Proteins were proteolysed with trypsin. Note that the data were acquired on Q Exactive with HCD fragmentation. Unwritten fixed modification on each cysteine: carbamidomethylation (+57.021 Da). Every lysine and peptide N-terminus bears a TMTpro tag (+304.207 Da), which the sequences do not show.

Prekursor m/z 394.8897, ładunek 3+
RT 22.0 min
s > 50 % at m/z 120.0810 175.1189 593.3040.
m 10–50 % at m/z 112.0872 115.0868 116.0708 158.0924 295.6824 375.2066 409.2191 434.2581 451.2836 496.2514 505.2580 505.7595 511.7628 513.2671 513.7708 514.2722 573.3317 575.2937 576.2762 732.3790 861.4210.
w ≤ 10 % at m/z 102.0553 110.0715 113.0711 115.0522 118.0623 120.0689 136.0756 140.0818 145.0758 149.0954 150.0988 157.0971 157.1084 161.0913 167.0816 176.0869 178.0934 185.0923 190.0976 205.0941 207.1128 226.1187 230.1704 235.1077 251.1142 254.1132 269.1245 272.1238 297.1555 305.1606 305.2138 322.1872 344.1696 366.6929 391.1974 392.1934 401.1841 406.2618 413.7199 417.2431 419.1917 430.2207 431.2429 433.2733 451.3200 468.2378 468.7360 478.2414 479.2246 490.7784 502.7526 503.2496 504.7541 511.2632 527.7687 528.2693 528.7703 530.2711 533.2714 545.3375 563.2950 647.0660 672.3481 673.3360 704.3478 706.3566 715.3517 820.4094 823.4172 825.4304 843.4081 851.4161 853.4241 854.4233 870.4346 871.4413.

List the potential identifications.
ERPSSFR
Probability correct: 99%

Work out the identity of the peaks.
593.3040 → y5
175.1189 → y1
120.0810 → Imm-F
112.0872 → Imm-R-NH3
496.2514 → y4
158.0924 → y1-NH3
434.2581 → b1
375.2066 → y6(2+)
732.3790 → y6-NH3
409.2191 → y3
573.3317 → b2-NH3
575.2937 → y5-H2O
576.2762 → y5-NH3
295.6824 → b2(2+)
305.2138 → whole tag
305.1606 → y2-NH3
207.1128 → internal-SF-CO
297.1555 → y5(2+)
102.0553 → Imm-E
322.1872 → y2
185.0923 → internal-PS
406.2618 → a1
431.2429 → b5(2+)
157.0971 → internal-PS-CO
254.1132 → internal-PSS-H2O
366.6929 → y6-NH3(2+)
272.1238 → internal-PSS
157.1084 → y1-H2O
235.1077 → internal-SF
392.1934 → y3-NH3
478.2414 → y4-H2O
479.2246 → y4-NH3
419.1917 → internal-PSSF
167.0816 → internal-PS-H2O

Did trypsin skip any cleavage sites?
No.

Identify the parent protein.
Arginine/serine-rich protein PNISR (PNISR, Q8TF01), residues 200 to 206.

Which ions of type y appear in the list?
y1, y2, y3, y4, y5 and y6.

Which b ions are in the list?
b1, b2 and b5.